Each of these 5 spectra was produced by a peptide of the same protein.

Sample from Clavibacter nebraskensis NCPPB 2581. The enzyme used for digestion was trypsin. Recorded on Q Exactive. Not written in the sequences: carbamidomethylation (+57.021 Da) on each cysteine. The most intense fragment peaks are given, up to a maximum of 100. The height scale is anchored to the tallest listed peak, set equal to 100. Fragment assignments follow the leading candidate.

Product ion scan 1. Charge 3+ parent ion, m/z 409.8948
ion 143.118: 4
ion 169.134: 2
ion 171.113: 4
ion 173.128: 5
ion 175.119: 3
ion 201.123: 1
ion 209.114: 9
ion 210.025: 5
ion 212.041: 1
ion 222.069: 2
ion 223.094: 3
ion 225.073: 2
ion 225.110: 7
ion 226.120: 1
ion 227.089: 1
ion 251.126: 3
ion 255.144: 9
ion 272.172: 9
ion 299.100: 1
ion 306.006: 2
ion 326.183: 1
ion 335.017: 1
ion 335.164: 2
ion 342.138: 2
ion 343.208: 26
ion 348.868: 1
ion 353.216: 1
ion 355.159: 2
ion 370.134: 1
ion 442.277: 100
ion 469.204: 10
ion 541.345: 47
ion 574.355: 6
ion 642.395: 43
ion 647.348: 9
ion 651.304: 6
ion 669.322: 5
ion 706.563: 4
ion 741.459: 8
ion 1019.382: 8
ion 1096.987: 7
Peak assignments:
143.118 a2
171.113 b2
173.128 internal VT-CO
175.119 y1
201.123 internal VT
255.144 y2-NH3
272.172 y2
326.183 y3-NH3
343.208 y3
442.277 y4
469.204 b6-H2O
541.345 y5
642.395 y6
669.322 b8-H2O
741.459 y7
First choice: VAGDGSVTVVAPR
Probability: 0.99
Could also be: n/a

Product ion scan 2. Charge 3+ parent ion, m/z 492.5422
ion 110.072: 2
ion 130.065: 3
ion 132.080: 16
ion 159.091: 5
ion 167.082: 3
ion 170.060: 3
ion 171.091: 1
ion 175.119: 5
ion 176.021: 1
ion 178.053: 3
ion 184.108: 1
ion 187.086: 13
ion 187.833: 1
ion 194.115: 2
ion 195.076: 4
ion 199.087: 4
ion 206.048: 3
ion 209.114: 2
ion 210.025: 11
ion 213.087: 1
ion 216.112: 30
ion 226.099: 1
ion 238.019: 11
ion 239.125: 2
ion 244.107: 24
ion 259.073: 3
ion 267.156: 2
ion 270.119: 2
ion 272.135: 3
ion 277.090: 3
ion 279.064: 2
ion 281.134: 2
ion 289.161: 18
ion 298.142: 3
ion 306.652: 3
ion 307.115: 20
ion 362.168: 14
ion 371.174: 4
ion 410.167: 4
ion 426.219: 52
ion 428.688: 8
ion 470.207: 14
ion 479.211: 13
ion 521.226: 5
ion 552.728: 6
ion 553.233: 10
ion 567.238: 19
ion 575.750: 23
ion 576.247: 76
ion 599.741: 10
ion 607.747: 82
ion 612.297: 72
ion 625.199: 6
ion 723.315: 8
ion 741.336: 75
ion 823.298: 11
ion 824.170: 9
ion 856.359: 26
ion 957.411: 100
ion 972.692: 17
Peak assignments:
110.072 imm(H)
159.091 imm(W)
175.119 y1
216.112 a2
226.099 b2-H2O
244.107 b2
272.135 y2-NH3
289.161 y2
298.142 y4-NH3²⁺
306.652 y4²⁺
362.168 y5-H2O²⁺
371.174 y5²⁺
426.219 y3
428.688 y6²⁺
470.207 y7-H2O²⁺
479.211 y7²⁺
552.728 y8²⁺
607.747 y9-H2O²⁺
612.297 y4
741.336 y5
856.359 y6
957.411 y7
First choice: GWQM(ox)TDEWHNR
Probability: 0.99
Could also be: n/a

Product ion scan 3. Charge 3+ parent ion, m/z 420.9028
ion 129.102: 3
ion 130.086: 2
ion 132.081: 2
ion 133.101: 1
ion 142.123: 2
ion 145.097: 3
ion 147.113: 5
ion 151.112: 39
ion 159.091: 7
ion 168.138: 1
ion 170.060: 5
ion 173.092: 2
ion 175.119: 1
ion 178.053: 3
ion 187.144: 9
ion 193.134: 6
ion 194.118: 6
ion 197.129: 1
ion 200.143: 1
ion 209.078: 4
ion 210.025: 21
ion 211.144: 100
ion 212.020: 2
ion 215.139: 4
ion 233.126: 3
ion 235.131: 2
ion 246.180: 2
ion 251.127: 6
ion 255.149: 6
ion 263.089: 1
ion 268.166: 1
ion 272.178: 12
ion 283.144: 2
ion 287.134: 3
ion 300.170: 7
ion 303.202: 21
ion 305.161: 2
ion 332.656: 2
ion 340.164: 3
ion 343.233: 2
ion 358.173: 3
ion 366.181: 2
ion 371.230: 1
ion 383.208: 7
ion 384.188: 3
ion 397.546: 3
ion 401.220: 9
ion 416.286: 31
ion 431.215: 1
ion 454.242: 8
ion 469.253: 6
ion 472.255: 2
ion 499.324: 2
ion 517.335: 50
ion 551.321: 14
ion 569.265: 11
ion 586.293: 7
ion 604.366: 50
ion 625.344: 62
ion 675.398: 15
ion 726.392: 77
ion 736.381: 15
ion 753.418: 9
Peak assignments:
129.102 y1-H2O
130.086 y1-NH3
147.113 y1
159.091 imm(W)
246.180 y2
272.178 a2
287.134 internal TAN
300.170 b2
303.202 y3
358.173 internal TANA
371.230 internal TLGV
383.208 b3-H2O
401.220 b3
416.286 y4
454.242 b4-H2O
472.255 b4
499.324 y5-H2O
517.335 y5
569.265 b5-NH3
586.293 b5
604.366 y6
675.398 y7
First choice: WLTANASTLGVK
Probability: 0.99
Could also be: n/a

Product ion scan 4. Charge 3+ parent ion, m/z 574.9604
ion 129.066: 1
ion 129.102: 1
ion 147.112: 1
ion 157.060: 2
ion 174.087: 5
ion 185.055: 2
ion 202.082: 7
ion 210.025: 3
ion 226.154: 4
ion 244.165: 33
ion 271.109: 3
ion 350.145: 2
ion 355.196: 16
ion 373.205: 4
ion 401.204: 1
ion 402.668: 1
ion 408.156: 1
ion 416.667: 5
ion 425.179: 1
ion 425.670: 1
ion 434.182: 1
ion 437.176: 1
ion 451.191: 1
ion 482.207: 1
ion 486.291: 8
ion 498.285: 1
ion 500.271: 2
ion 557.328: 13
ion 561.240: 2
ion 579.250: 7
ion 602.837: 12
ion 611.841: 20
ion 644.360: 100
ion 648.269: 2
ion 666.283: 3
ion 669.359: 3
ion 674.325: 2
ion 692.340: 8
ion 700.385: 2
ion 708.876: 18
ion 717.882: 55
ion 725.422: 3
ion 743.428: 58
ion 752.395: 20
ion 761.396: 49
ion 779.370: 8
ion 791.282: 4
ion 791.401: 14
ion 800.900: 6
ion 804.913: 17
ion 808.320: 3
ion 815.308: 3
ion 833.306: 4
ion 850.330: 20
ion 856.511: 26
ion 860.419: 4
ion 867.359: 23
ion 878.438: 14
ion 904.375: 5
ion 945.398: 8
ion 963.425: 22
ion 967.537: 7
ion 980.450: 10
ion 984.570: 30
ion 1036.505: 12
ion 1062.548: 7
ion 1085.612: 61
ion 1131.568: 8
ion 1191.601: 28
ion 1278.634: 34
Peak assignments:
129.102 y1-H2O
147.112 y1
174.087 a2
185.055 b2-NH3
202.082 b2
226.154 y2-H2O
244.165 y2
350.145 internal PDH
355.196 y3-H2O
373.205 y3
401.204 internal SAIE
425.179 b8-H2O²⁺
425.670 b8-NH3²⁺
434.182 b8²⁺
437.176 internal SPDH
451.191 internal PDHT
482.207 b9-NH3²⁺
486.291 y4
557.328 y5
579.250 internal PDHTQ
602.837 y11-H2O²⁺
611.841 y11²⁺
644.360 y6
669.359 y12²⁺
708.876 y13-H2O²⁺
717.882 y13²⁺
725.422 y7-H2O
743.428 y7
752.395 y14-H2O²⁺
761.396 y14²⁺
804.913 y15²⁺
850.330 b8-NH3
856.511 y8
867.359 b8
967.537 y9-NH3
984.570 y9
1085.612 y10
First choice: NSSPDHTQIVSAIEPK
Probability: 0.99
Could also be: n/a

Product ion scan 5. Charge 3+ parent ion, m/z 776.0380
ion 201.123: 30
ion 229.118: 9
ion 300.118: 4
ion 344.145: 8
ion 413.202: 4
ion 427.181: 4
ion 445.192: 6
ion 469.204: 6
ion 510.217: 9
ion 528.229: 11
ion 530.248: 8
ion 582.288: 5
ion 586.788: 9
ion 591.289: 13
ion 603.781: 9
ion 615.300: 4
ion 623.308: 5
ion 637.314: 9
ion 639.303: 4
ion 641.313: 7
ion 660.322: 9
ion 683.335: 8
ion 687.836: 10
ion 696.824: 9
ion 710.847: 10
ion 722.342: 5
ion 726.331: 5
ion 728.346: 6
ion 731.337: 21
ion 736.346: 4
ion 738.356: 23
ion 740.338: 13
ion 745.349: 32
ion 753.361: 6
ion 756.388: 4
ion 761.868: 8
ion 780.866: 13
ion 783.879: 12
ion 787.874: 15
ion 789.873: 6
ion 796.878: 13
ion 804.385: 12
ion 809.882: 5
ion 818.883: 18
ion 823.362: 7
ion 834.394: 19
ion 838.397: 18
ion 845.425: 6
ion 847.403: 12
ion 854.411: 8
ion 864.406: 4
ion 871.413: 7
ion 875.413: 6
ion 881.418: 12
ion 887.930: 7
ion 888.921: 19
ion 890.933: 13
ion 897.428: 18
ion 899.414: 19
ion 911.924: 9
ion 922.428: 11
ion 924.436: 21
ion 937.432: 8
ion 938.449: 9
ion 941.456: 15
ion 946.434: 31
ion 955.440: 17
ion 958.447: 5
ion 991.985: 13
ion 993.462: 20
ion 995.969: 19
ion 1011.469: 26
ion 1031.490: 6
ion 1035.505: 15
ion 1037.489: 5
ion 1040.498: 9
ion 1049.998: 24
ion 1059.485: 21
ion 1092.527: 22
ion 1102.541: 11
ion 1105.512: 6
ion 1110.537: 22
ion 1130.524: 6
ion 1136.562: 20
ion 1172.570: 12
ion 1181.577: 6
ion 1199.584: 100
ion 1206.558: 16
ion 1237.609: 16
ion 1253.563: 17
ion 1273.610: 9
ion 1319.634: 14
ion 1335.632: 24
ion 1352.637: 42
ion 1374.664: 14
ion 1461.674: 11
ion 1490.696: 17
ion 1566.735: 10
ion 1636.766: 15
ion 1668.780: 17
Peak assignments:
201.123 a2
229.118 b2
344.145 b3
427.181 b4-H2O
445.192 b4
469.204 internal TTEH
528.229 b5-H2O
591.289 y5-H2O
603.781 b11-H2O²⁺
728.346 y6-H2O
783.879 y14²⁺
834.394 y15²⁺
845.425 y7
890.933 y16²⁺
941.456 y17²⁺
991.985 y18²⁺
1040.498 y19-H2O²⁺
1102.541 y10
1181.577 y11-H2O
1199.584 y11
1206.558 b11-H2O
1352.637 b13
1566.735 y14
First choice: DLDTTITTEHPGAEVHFWSVA
Probability: 0.98
Could also be: n/a

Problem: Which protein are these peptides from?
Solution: Conserved secreted protein (CMN_00466, A0AAI8ZGD3).

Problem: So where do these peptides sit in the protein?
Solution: VAGDGSVTVVAPR (95-107), GWQMTDEWHNR (181-191), WLTANASTLGVK (210-221), NSSPDHTQIVSAIEPK (244-259), DLDTTITTEHPGAEVHFWSVA (278-298).

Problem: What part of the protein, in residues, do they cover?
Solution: Residues covered: 73; residues in the protein: 298; coverage: 24%.